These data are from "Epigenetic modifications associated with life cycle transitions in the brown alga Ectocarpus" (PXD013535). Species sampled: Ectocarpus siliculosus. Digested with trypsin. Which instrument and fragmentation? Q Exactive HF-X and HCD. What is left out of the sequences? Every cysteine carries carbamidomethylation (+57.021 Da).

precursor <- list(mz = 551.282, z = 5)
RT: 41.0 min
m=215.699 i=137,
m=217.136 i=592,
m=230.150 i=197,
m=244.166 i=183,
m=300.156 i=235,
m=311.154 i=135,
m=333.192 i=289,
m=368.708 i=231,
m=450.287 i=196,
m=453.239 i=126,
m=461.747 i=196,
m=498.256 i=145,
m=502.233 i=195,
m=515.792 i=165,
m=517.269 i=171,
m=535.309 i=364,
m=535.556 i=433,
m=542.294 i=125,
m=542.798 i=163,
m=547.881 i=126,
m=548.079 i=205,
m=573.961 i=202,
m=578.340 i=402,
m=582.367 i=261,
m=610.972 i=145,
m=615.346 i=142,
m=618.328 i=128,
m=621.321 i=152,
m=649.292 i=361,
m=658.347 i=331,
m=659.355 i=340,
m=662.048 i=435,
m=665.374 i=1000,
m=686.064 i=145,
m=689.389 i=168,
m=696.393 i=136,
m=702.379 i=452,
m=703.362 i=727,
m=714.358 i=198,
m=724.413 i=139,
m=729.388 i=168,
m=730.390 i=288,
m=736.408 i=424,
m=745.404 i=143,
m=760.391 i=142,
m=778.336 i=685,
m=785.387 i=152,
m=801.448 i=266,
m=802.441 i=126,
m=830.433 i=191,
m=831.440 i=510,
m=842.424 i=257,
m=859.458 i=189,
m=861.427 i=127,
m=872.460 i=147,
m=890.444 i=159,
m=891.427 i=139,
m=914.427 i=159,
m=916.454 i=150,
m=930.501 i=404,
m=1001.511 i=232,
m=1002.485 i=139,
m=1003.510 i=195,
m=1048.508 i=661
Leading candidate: ERESFELNKKPETNQWASGAFKR, probability 90%
Matched intensity: 31%
Backbone bonds with an ion: 9 of 22
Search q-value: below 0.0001
Source protein: Uncharacterized protein (Esi_0076_0029, D8LSP4)
Protein positions: 65-87
Taxon: Ectocarpus siliculosus
Order taken from the database: E1-S4, N8-Q15, G19-A20, F21-R23
Ions assigned: 333.192 (y6++); 368.708 (y7++); 450.287 (y3+); 453.239 (y8-NH3++); 461.747 (y8++); 502.233 (b4+); 517.269 (y9-NH3++); 547.881 (precursor-NH3^5); 548.079 (precursor-NH3^5 13C); 578.340 (y5+); 610.972 (b15+++); 621.321 (y16+++); 649.292 (b5+); 665.374 (y6+); 736.408 (y7+); 778.336 (b6+); 891.427 (b7+)